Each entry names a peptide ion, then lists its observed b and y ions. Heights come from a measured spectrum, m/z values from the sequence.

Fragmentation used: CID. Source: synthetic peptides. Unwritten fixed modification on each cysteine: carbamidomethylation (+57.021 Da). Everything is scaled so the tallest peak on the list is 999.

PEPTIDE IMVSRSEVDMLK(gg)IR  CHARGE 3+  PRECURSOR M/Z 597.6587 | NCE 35
175.119 20 y1
245.132 120 b2
288.203 110 y2
322.216 40 y4^2+
344.200 20 b3
387.736 70 y5^2+
402.208 40 b7^2+
445.250 50 y6^2+
451.742 30 b8^2+
494.784 80 y7^2+
509.255 170 b9^2+
530.341 420 y3
559.305 310 y8^2+
574.776 100 b10^2+
587.333 40 b5
631.318 50 b11^2+
643.425 200 y4
674.365 40 b6
724.388 130 y11^2+
752.387 100 b12^2+
774.465 999 y5
803.408 80 b7
808.929 70 b13^2+
839.442 250 y13^2+
889.492 90 y6
902.476 60 b8
988.561 10 y7
1017.503 70 b9
1148.544 30 b10
1261.628 40 b11

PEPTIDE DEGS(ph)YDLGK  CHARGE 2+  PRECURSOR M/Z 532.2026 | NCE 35
204.134 60 y2
216.626 290 y4^2+
245.077 400 b2
302.098 40 b3
317.218 60 y3
381.657 40 y6^2+
410.168 130 y7^2+
432.245 60 y4
469.097 40 b4
474.689 80 y8^2+
595.309 40 y5
632.160 20 b5
747.187 30 b6
762.307 110 y6
819.328 999 y7
860.271 30 b7

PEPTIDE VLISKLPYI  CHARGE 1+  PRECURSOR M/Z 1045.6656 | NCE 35
326.244 20 b3
392.218 10 y3
413.276 30 b4
505.302 30 y4
541.371 170 b5
633.397 20 y5
654.455 999 b6
720.429 40 y6
751.508 30 b7
833.513 20 y7
914.571 110 b8

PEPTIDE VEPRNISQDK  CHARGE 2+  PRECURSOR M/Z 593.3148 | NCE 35
229.118 20 b2
262.140 30 y2
477.230 30 y4
479.259 999 y8^2+
543.781 20 y9^2+
704.357 10 y6
709.399 40 b6
796.431 30 b7
924.490 50 b8
957.511 80 y8
1039.517 90 b9